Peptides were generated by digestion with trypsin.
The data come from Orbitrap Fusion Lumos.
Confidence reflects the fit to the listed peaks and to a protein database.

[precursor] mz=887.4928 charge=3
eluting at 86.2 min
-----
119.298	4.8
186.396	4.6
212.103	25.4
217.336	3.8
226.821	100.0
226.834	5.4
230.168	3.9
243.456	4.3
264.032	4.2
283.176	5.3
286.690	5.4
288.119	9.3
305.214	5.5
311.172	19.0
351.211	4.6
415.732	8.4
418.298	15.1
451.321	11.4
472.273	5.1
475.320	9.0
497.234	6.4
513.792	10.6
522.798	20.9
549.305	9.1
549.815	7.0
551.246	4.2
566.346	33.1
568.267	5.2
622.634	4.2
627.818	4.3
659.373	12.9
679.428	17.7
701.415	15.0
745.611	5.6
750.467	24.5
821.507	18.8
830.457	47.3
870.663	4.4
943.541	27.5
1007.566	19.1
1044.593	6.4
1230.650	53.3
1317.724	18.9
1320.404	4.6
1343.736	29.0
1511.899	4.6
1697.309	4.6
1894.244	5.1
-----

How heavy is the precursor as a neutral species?
2659.457 Da [(m/z − 1.00728) × 3].

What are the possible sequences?
(+304.21)-LGPEEITADIPNVGEAALS(+27.99)K(+304.21)
Confidence: 90%

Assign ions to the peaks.
212.103,int. PN
288.119,int. TAD
305.214,cleaved tag
311.172,int. PNV
418.298,b1
451.321,y1
475.320,b2
497.234,int. PNVGE
566.346,y2
659.373,y10++
679.428,y3
701.415,b4
750.467,y4
821.507,y5
830.457,b5
943.541,b6
1007.566,y7
1044.593,b7
1230.650,b9
1317.724,y10
1343.736,b10

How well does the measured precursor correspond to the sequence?
The deviation from the calculated m/z of 887.4928 is 0.0 ppm.

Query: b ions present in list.
b1, b2, b4, b5, b6, b7, b9 and b10.

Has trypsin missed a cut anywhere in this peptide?
The peptide contains none.